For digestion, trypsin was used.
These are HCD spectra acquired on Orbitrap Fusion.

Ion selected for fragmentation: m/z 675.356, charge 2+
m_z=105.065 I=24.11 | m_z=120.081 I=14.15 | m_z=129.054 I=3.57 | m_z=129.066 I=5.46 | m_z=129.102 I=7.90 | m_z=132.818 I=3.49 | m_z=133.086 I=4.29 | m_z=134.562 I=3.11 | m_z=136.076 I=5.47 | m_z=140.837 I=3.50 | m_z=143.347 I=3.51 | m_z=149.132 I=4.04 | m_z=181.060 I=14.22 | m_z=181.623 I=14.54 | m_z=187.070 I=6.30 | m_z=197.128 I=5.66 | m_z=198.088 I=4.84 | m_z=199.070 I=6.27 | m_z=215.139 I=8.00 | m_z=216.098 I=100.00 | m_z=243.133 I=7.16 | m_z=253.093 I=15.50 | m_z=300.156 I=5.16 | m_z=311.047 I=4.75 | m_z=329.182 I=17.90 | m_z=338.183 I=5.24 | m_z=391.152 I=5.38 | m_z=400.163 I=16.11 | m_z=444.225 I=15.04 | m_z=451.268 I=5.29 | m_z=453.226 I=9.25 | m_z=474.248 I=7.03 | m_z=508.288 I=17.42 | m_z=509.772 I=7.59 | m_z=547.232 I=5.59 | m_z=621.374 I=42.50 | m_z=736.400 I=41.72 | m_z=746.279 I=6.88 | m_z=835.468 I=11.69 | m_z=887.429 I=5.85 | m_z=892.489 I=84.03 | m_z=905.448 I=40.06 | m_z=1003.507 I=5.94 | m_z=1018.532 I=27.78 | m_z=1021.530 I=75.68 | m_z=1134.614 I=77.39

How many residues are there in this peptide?
It contains 12 residues.

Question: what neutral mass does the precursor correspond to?
1348.697 Da = 2 × (m/z − 1.00728).

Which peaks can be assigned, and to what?
immonium Y 136.076, EG internal 187.070, b_2-H2O 198.088, b_2-NH3 199.070, LE-CO internal 215.139, b_2 216.098, LE internal 243.133, LEG internal 300.156, b_3 329.182, y_2 338.183, y_3 451.268, y_4 508.288, y_5 621.374, y_6 736.400, y_7 835.468, y_8 892.489, y_9 1021.530, y_10 1134.614

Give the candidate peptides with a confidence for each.
SQLEGVDLGIYR 99%

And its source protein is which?
Vacuolar protein sorting-associated protein 35C (VPS35C, A8R7K9), residues 221 to 232; it is shared, with other genes numbering 2.

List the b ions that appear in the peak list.
b2 and b3.

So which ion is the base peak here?
The peak at m/z 216.098 comes from b_2, that is, the first 2 residues (SQ), charge 1+.

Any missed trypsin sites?
No.